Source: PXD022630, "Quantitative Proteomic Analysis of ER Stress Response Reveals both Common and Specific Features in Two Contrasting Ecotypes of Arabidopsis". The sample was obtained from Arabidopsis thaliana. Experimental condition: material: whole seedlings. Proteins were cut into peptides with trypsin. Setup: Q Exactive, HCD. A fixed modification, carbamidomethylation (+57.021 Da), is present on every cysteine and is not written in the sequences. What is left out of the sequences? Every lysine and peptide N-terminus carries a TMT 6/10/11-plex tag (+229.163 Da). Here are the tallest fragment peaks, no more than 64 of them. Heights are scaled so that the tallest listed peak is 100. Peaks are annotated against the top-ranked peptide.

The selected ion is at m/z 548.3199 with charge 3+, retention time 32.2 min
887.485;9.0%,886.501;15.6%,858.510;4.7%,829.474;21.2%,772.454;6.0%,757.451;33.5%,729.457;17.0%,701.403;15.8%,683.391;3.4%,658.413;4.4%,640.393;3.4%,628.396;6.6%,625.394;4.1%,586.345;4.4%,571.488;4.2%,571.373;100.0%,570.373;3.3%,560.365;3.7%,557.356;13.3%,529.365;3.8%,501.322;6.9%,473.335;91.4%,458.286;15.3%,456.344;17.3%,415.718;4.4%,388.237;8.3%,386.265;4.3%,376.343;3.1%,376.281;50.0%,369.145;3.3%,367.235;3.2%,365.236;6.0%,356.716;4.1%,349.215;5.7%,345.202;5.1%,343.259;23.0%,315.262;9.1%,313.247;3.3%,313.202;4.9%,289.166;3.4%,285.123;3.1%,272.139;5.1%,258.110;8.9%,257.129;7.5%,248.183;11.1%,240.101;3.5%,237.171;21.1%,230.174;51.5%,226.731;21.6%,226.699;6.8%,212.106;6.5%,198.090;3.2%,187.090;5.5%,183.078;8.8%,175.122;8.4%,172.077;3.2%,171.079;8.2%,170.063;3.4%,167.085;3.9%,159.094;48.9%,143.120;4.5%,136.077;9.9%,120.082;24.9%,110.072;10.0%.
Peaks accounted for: 175.122 is y1; 230.174 is whole tag; 272.139 is y2-NH3; 289.166 is y2; 345.202 is b1; 388.237 is y3; 458.286 is b2; 501.322 is y4; 529.365 is a3; 557.356 is b3; 640.393 is b4-H2O; 658.413 is b4; 683.391 is y6-H2O; 701.403 is y6; 772.454 is b6; 829.474 is b7
Matches:
#1 DLVTGGGIEAIVNR (fairly high, 90%)
Formula: C68[13C]4H124N19[15N]O23 | Mass error: +7.7 ppm | Explained intensity: 21%